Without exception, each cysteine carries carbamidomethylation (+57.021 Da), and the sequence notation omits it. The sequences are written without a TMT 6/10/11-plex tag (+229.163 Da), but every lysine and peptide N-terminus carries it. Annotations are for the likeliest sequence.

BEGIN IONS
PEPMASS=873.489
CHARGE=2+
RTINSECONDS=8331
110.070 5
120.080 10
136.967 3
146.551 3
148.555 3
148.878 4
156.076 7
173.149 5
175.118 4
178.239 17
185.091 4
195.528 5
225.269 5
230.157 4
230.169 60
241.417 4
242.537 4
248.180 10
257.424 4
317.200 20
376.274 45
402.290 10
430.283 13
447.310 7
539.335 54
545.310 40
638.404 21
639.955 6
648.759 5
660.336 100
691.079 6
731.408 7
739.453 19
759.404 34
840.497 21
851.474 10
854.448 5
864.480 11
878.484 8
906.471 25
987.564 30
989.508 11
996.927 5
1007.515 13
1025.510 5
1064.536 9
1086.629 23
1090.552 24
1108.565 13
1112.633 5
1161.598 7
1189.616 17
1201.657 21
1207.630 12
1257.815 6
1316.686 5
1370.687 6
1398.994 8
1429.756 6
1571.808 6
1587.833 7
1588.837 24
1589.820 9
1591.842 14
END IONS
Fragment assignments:
* 376.274 = y1
* 539.335 = y2
* 638.404 = y3
* 739.453 = y4
* 840.497 = y5
* 987.564 = y6
* 1086.629 = y7
* 1201.657 = y8
* 1316.686 = y9
* 1429.756 = y10
* 317.200 = b1
* 430.283 = b2
* 545.310 = b3
* 660.336 = b4
* 759.404 = b5
* 906.471 = b6
* 1007.515 = b7
* 1108.565 = b8
* 1207.630 = b9
* 1370.687 = b10
* 989.508 = b7-H2O
* 1090.552 = b8-H2O
* 1189.616 = b9-H2O
* 402.290 = a2
* 731.408 = a5
* 864.480 = parent-H2O 2+
* 120.080 = immonium F
* 230.169 = intact tag
Peptide call: SLDDVFTTVYK, probability 0.99
Elemental formula: C75[13C]8H130N14[15N]2O24 | Monoisotopic mass: 1744.9653 Da | Intensity explained: 73% | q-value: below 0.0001 | Source protein: Cytochrome b5 heme-binding domain-containing protein (NENF, A0ABI7W6Z4)

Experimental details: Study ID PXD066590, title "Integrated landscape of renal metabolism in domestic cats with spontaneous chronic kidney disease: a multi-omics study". Sample species: Felis catus. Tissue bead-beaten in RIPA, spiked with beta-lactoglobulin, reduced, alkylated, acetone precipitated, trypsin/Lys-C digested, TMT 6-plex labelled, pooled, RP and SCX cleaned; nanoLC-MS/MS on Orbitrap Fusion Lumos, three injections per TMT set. Recorded for this sample: material: kidney cortex. The proteins were cleaved with trypsin. Acquisition instrument: Orbitrap Fusion Lumos.